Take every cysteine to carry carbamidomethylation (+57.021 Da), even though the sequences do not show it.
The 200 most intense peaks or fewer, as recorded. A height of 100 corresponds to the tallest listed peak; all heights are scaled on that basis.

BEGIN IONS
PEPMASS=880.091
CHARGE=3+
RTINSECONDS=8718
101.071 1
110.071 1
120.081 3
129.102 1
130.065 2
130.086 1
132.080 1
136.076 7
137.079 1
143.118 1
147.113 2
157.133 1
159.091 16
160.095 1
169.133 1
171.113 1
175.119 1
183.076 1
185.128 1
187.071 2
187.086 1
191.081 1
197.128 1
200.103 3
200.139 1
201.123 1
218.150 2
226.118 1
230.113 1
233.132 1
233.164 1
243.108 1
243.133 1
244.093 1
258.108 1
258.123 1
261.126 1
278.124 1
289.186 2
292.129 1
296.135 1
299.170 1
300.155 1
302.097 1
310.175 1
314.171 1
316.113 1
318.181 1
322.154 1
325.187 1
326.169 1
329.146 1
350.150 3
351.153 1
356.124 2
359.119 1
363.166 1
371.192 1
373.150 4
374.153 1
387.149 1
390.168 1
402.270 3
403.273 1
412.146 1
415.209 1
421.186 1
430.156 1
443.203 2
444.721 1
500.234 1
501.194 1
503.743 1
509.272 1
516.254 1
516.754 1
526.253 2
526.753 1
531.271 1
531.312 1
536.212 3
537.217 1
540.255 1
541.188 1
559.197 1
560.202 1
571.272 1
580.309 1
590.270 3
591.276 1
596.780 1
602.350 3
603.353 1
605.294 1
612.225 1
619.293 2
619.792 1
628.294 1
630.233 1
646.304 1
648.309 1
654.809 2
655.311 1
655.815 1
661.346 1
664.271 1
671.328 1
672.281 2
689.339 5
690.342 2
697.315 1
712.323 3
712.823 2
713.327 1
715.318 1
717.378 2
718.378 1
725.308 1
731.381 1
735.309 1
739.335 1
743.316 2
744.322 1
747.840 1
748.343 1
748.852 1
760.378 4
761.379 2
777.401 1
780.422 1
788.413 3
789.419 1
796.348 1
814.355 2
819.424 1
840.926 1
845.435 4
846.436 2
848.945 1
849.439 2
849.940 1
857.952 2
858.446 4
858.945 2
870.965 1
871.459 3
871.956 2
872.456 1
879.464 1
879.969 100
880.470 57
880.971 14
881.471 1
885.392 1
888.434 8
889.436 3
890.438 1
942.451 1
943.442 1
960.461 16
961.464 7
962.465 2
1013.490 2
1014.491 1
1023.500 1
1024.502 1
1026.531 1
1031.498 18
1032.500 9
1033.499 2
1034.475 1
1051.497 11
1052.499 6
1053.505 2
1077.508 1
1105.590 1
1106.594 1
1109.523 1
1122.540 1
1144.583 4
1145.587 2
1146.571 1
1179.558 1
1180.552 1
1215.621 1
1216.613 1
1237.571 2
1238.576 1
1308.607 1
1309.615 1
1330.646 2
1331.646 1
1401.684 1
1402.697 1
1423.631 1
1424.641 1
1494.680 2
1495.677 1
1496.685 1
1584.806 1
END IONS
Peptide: ASHFFVAQYWADALAN[Deamidated]GADAELAAK
Estimated confidence: 99%
Molecular formula: C121H172N30O37
Calculated monoisotopic mass: 2637.2500 Da
Matched intensity: 51%
Bond coverage: 22 of 24
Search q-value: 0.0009
Precursor neutral mass: 2637.251 Da
Order taken from the database: A1-H3
Matched peaks:
- 101.071: imm Q
- 110.071: imm H
- 120.081: imm F
- 129.102: y1-H2O+
- 130.086: y1-NH3+
- 136.076: imm Y
- 137.079: imm Y 13C
- 143.118: int(VA-CO)
- 147.113: y1+
- 157.133: int(AL-CO)
- 159.091: imm W
- 160.095: imm W 13C
- 171.113: int(VA)
- 185.128: int(AL)
- 187.071: int(AD)
- 200.103: int(AQ)
- 200.139: y2-H2O+
- 201.123: y2-NH3+
- 218.150: y2+
- 243.133: int(EL)
- 244.093: int(AN[Deamidated]G)
- 258.108: int(ADA)
- 258.123: int(WA)
- 278.124: b3-H2O+
- 289.186: y3+
- 292.129: int(QY)
- 296.135: b3+
- 299.170: int(VAQ)
- 300.155: int(DAL)
- 314.171: int(AEL)
- 316.113: int(DAE)
- 318.181: int(FVA)
- 322.154: int(YW-CO)
- 350.150: int(YW)
- 351.153: int(YW) 13C
- 359.119: int(N[Deamidated]GAD)
- 363.166: int(AQY)
- 371.192: int(ADAL)
- 373.150: int(WAD)
- 374.153: int(WAD) 13C
- 387.149: int(ADAE)
- 402.270: y4+
- 403.273: y4+ 13C
- 415.209: a4+
- 421.186: int(YWA)
- 443.203: b4+
- 444.721: b8++
- 516.254: y11++
- 516.754: y11++ 13C
- 526.253: b9++
- 526.753: b9++ 13C
- 531.271: int(HFFV)
- 531.312: y5+
- 536.212: int(YWAD)
- 537.217: int(YWAD) 13C
- 590.270: b5+
- 591.276: b5+ 13C
- 602.350: y6+
- 603.353: y6+ 13C
- 619.293: b10++
- 619.792: b10++ 13C
- 654.809: b11++
- 655.311: b11++ 13C
- 655.815: b11++ 13C2
- 661.346: a6+
- 671.328: b6-H2O+
- 689.339: b6+
- 690.342: b6+ 13C
- 712.323: b12++
- 712.823: b12++ 13C
- 713.327: b12++ 13C2
- 717.378: y7+
- 718.378: y7+ 13C
- 739.335: b13-NH3++
- 747.840: b13++
- 748.343: b13++ 13C
- 760.378: b7+
- 761.379: b7+ 13C
- 788.413: y8+
- 789.419: y8+ 13C
- 845.435: y9+
- 846.436: y9+ 13C
- 888.434: b8+
- 889.436: b8+ 13C
- 890.438: b8+ 13C2
- 942.451: y10-H2O+
- 943.442: y10-NH3+
- 960.461: y10+
- 961.464: y10+ 13C
- 962.465: y10+ 13C2
- 1013.490: y11-H2O+
- 1014.491: y11-H2O+ 13C
- 1023.500: a9+
- 1024.502: a9+ 13C
- 1031.498: y11+
- 1032.500: y11+ 13C
- 1033.499: y11+ 13C2
- 1034.475: b9-NH3+
- 1051.497: b9+
- 1052.499: b9+ 13C
- 1053.505: b9+ 13C2
- 1144.583: y12+
- 1145.587: y12+ 13C
- 1215.621: y13+
- 1237.571: b10+
- 1238.576: b10+ 13C
- 1308.607: b11+
- 1309.615: b11+ 13C
- 1330.646: y14+
- 1331.646: y14+ 13C
- 1401.684: y15+
- 1402.697: y15+ 13C
- 1423.631: b12+
- 1424.641: b12+ 13C
- 1494.680: b13+
- 1495.677: b13+ 13C
- 1496.685: b13+ 13C2

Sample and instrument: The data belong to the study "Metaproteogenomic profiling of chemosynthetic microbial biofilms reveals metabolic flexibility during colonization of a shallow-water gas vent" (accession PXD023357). Sample conditions: organism: microbial mat metagenome (Epsilon- and Gammaproteobacteria); material: filamentous microbial biofilm; setting: shallow-water marine gas vent, about 3 m depth; extract: total protein, Laemmli buffer and urea, in-gel trypsin digest; method: label-free nanoLC-MS/MS, C18, Q Exactive HF, data-dependent acquisition. The sample was digested using trypsin.